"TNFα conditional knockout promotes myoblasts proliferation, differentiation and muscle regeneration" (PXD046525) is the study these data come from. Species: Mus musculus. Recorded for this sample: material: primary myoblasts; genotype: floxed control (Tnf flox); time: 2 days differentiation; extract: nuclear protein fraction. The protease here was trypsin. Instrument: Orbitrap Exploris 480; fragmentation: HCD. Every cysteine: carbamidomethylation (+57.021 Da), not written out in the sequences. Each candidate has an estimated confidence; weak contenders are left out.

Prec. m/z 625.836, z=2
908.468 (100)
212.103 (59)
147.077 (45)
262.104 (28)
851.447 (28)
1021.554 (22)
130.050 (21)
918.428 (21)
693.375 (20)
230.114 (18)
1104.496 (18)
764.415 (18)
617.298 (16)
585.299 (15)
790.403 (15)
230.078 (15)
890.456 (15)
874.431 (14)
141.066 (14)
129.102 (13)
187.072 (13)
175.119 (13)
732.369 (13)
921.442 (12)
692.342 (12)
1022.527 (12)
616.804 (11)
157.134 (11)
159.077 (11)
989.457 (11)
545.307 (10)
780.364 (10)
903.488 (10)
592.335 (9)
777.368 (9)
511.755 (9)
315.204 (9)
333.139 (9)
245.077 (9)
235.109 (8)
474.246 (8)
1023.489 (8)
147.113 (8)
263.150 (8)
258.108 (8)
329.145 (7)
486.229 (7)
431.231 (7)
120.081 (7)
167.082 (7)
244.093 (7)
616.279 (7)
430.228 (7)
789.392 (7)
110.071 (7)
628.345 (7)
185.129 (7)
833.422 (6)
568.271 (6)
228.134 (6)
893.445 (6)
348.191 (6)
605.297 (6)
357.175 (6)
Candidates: {"GTALGSATSGSITK": "99%"}
Explained intensity: 38%
Bonds covered: 8 of 13
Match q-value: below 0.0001
From protein: Nuclear receptor corepressor 2 (Ncor2, Q9WU42)
Neutral mass: 1249.657 Da
Order taken from the database: G1-T2, S9-T13
Peak labels:
129.102	y1-H2O
141.066	b2-H2O
147.113	y1
159.077	b2
212.103	b3-H2O
230.114	b3
333.139	internal-TSGS
592.335	y6
693.375	y7
764.415	y8
851.447	y9
890.456	y10-H2O
908.468	y10
1021.554	y11